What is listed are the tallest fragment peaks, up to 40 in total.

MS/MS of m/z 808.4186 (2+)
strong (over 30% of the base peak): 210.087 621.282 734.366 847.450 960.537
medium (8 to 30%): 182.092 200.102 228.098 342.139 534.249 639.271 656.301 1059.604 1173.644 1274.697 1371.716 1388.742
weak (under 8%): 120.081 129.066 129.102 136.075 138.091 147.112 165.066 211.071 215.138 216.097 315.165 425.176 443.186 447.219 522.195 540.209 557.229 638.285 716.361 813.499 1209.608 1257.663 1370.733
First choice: [+42.0106]-NANTNVIILSSNGEK [possible]
Annotation: a1 (129.066), y1-18 (129.102), y1 (147.112), a2 (200.102), b2-18 (210.087), b2-17 (211.071), internal NT (216.097), b2 (228.098), y3-18 (315.165), b3 (342.139), b4-18 (425.176), b4 (443.186), y4 (447.219), y5 (534.249), b5-17 (540.209), b5 (557.229), y6 (621.282), b6-18 (638.285), b6-17 (639.271), b6 (656.301), y7-18 (716.361), y7 (734.366), y8 (847.450), y9 (960.537), y10 (1059.604), y11 (1173.644), y12-17 (1257.663), y12 (1274.697), y13-18 (1370.733), y13-17 (1371.716), y13 (1388.742)

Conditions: The sample derives from Flavobacterium johnsoniae. Recorded for this sample: strain: CJ1827 (streptomycin-resistant derivative of ATCC 17061); material: cell lysate; medium: Casitone Yeast Extract (CYE); extract: anti-GFP co-immunoprecipitation after DSSO cross-linking. The protein sample was treated with trypsin for digestion. MS/MS acquired on Q Exactive Plus. Fragments with a clear isotope pattern were recalculated as singly charged ions.